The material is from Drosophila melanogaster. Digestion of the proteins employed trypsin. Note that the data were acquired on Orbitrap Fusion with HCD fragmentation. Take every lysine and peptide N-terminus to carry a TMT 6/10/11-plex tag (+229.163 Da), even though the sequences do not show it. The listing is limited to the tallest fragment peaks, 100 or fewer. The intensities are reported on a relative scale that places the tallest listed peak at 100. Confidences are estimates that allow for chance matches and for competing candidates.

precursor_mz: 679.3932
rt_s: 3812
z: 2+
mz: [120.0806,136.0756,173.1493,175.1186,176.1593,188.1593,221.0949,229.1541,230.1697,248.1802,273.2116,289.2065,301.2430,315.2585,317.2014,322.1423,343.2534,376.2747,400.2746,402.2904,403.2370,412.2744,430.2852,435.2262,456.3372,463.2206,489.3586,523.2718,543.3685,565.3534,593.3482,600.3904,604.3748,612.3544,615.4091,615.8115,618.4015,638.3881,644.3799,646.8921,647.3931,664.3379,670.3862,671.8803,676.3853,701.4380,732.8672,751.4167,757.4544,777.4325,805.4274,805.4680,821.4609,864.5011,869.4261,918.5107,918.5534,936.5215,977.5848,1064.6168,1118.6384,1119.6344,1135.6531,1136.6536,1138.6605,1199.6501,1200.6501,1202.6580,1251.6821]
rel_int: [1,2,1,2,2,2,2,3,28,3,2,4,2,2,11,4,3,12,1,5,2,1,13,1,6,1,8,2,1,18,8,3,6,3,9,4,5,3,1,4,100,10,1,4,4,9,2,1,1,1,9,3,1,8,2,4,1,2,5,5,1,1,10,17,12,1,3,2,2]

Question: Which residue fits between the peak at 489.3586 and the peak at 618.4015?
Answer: Spacing 129.0429 -> glutamate (E), residue mass 129.0426.

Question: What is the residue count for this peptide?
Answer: Length: 7 residues.

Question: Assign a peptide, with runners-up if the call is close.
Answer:
1) SLYM[+15.9949]ELK [99%]

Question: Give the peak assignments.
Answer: 376.2747 y1, 489.3586 y2, 618.4015 y3, 317.2014 b1, 430.2852 b2, 593.3482 b3, 869.4261 b5, 600.3904 y3-H2O, 701.4380 y4-CH4SO, 864.5011 y5-CH4SO, 977.5848 y6-CH4SO, 412.2744 b2-H2O, 676.3853 b4-CH4SO, 805.4274 b5-CH4SO, 918.5107 b6-CH4SO, 289.2065 a1, 402.2904 a2, 565.3534 a3, 647.3931 prec-CH4SO 2+, 670.3862 prec-H2O 2+, 136.0756 imm. Y, 230.1697 tag ion

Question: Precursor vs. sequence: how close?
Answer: The deviation from the calculated m/z of 679.3937 is -0.8 ppm.

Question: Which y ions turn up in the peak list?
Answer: y1, y2 and y3.